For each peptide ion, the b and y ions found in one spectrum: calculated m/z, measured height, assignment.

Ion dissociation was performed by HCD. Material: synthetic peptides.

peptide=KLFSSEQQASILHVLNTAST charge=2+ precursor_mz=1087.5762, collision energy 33
120.066,3% = y(1)
207.098,7% = y(2)
242.186,16% = b(2)
278.135,2% = y(3)
379.182,7% = y(4)
389.255,29% = b(3)
476.287,12% = b(4)
493.225,7% = y(5)
553.777,3% = b(10)++
563.319,10% = b(5)
606.309,11% = y(6)
610.320,4% = b(11)++
666.862,3% = b(12)++
692.361,21% = b(6)
705.378,6% = y(7)
735.391,100% = b(13)++
741.899,2% = y(14)++
784.925,61% = b(14)++
806.420,3% = y(15)++
820.420,18% = b(7)
841.467,35% = b(15)++
842.437,45% = y(8)
898.489,37% = b(16)++
948.479,16% = b(8)
949.013,23% = b(17)++
955.521,18% = y(9)
984.531,21% = b(18)++
1019.516,29% = b(9)
1028.047,12% = b(19)++
1068.605,3% = y(10)
1106.548,14% = b(10)
1155.637,11% = y(11)
1219.632,15% = b(11)
1226.674,9% = y(12)
1332.716,26% = b(12)
1354.733,4% = y(13)
1469.775,8% = b(13)

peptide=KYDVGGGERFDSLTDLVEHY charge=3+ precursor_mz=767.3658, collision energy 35
182.081,36% = y(1)
292.166,9% = b(2)
319.140,100% = y(2)
407.193,16% = b(3)
448.183,25% = y(3)
506.261,9% = b(4)
547.251,7% = y(4)
555.272,6% = b(10)++
612.786,4% = b(11)++
656.302,5% = b(12)++
660.335,9% = y(5)
712.844,6% = b(13)++
775.362,5% = y(6)
820.881,56% = b(15)++
869.408,6% = y(15)++
876.410,6% = y(7)
877.423,19% = b(16)++
897.918,18% = y(16)++
926.957,4% = b(17)++
947.453,17% = y(17)++
991.479,8% = b(18)++
1004.966,16% = y(18)++
1086.498,19% = y(19)++

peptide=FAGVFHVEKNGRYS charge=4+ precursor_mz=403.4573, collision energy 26
106.050,18% = y(1)
219.113,20% = b(2)
362.690,5% = y(6)++
363.853,9% = y(9)+++
375.203,4% = b(4)
412.876,21% = y(10)+++
445.898,19% = y(11)+++
464.905,100% = y(12)+++
476.746,17% = y(8)++
482.236,23% = y(4)
488.585,83% = y(13)+++
545.275,38% = y(9)++
596.279,20% = y(5)
618.810,91% = y(10)++
668.344,17% = y(11)++
696.855,35% = y(12)++
724.374,7% = y(6)
853.416,7% = y(7)
952.485,6% = y(8)